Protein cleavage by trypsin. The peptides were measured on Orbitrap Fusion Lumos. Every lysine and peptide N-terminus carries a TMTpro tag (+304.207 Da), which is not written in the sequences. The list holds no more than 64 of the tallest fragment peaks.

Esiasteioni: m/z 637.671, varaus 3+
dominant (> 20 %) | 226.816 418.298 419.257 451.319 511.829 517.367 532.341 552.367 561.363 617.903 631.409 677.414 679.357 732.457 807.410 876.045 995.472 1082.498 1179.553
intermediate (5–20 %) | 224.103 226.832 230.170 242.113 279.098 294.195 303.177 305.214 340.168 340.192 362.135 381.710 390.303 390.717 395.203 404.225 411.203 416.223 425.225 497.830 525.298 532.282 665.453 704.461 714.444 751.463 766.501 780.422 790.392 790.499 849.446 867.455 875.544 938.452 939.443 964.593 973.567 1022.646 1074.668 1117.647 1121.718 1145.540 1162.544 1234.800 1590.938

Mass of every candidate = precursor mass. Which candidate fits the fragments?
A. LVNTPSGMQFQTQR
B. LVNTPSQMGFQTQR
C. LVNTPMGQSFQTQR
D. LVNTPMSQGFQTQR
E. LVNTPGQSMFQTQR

Pick A, LVNTPSGMQFQTQR. b and y ions with a match: 14 for A, 11 for B, 10 for C, 10 for D and 10 for E.

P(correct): 0.99
Annotated peaks: internal-PSG-H2O = 224.103; internal-PSG = 242.113; y2 = 303.177; whole tag = 305.214; a1 = 390.303; y6-H2O^2+ = 395.203; y3 = 404.225; b1 = 418.298; b2 = 517.367; y4 = 532.282; b3 = 631.409; y5 = 679.357; a4 = 704.461; b4-H2O = 714.444; b4 = 732.457; y6 = 807.410; y7 = 938.452; b7 = 973.567; y8 = 995.472; y9 = 1082.498; y10 = 1179.553
Probable co-eluting peptide: NLM[Oxidation]TSYDTLTK (3+), giving y1 = 451.319; b2 = 532.341; y2 = 552.367; y3 = 665.453; y4 = 766.501; b4 = 780.422; b5 = 867.455; b7 = 1145.540